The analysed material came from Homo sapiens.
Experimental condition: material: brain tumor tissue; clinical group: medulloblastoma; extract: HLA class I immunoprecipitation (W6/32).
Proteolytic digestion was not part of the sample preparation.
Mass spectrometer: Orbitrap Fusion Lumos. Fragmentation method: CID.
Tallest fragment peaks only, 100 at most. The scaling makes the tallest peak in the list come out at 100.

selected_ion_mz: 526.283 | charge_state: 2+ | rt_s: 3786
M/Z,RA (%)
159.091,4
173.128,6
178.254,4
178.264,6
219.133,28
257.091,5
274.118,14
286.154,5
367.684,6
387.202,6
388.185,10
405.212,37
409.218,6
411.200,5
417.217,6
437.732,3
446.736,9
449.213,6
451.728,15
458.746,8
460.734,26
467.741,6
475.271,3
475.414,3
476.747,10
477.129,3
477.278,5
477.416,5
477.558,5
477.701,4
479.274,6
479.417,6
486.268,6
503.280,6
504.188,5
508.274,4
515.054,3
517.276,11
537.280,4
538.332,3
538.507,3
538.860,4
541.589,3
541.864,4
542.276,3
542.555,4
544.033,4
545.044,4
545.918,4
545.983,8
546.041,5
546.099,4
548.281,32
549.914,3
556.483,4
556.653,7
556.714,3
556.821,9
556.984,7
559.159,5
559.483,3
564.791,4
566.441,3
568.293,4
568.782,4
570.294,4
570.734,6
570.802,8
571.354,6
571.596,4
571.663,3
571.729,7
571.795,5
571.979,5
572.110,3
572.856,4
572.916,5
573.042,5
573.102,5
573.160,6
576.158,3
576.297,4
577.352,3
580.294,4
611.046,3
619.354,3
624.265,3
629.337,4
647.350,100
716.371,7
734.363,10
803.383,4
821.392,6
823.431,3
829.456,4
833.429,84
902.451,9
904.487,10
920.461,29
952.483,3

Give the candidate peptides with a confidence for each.
VPDHVVWSL
Est. probability: 0.99

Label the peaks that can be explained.
159.091,imm(W)
219.133,y2
274.118,internal WS
286.154,internal VW
387.202,y3-H2O
405.212,y3
417.217,b7++
449.213,b4
451.728,b8-H2O++
460.734,b8++
467.741,y8-H2O++
476.747,y8++
486.268,y4-H2O
517.276,parent-H2O++
548.281,b5
619.354,a6
629.337,b6-H2O
647.350,b6
734.363,internal PDHVVW
833.429,b7
902.451,b8-H2O
920.461,b8
952.483,y8

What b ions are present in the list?
b4, b5, b6, b7 and b8.

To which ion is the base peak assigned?
The ion b6 gives the peak at m/z 647.350; it corresponds to the first 6 residues (VPDHVV), charge 1+.